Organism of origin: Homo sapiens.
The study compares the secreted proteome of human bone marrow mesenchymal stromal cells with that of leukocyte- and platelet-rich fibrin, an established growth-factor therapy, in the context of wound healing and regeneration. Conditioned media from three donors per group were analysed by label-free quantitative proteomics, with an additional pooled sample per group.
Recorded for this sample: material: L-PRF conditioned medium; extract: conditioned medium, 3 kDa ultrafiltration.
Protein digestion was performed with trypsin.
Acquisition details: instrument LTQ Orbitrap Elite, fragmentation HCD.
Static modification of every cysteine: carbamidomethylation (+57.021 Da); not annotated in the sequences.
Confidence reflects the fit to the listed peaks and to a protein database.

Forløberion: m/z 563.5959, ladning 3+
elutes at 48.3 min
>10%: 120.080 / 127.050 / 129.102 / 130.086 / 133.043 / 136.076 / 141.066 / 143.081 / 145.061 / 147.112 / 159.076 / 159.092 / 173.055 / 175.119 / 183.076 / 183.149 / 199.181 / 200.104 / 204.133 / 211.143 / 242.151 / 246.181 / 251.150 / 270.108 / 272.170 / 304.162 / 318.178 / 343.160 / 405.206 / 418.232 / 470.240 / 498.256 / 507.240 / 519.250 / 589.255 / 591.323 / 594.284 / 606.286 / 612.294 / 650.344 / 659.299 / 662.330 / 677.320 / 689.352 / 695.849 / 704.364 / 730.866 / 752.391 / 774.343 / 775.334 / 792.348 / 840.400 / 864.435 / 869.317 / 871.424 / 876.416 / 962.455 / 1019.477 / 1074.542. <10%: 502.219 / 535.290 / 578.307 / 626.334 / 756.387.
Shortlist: {"GDPLGTEGGLDASNTER": 0.99}
Modifications: none | Monoisotopic mass: 1687.7649 Da | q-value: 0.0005 | Source protein: Receptor-type tyrosine-protein phosphatase eta (PTPRJ, Q12913) | Residues whose order the peaks leave open: G1-D2, L4-E7, G9-L10
Labelled peaks: {"y1+": 175.12, "y2+": 304.16, "y3+": 405.21, "y4+": 519.25, "y5+": 606.29, "y6+": 677.32, "y7+": 792.35, "y9+": 962.46, "y10+": 1019.48, "b2+": 173.06, "b3+": 270.11, "y4-NH3+": 502.22, "y5-NH3+": 589.26, "y7-H2O+": 774.34, "a2+": 145.06, "internal-GGLD": 343.16, "internal-PLGTE": 498.26}